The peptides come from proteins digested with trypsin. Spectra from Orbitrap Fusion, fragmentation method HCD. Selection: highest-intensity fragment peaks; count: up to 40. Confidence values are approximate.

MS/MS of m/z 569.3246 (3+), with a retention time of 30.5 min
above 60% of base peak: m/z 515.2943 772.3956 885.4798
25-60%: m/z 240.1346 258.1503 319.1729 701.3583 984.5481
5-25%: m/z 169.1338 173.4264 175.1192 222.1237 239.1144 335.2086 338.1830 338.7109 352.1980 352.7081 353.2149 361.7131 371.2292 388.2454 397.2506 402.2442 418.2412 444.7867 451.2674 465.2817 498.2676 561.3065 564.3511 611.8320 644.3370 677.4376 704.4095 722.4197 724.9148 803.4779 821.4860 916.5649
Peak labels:
y(1): 175.1192
int(TH): 239.1144
b(2)-H2O: 240.1346
y(5) 2+: 258.1503
y(3): 319.1729
int(THV): 338.1830
int(ITH): 352.1980
b(6)-H2O 2+: 352.7081
b(3)-H2O: 353.2149
b(6) 2+: 361.7131
b(3): 371.2292
b(7)-H2O 2+: 402.2442
y(4): 418.2412
int(ITHV): 451.2674
int(LITH): 465.2817
y(5)-NH3: 498.2676
y(5): 515.2943
y(11) 2+: 561.3065
y(12) 2+: 611.8320
y(6): 644.3370
y(7): 701.3583
b(6)-H2O: 704.4095
b(6): 722.4197
y(14) 2+: 724.9148
y(8): 772.3956
b(7)-H2O: 803.4779
b(7): 821.4860
y(9): 885.4798
b(8)-H2O: 916.5649
y(10): 984.5481
Candidates:
1) EKLITHVLAGEPVGSR 99%
Formula: C75H128N22O23
Calculated monoisotopic mass: 1704.9523 Da
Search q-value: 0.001
From protein: L-lactate dehydrogenase (LOC106573043, A0A1S3MJX7)
Location: 5-20
Protein's organism: Salmo salar
Neutral mass: 1704.952 Da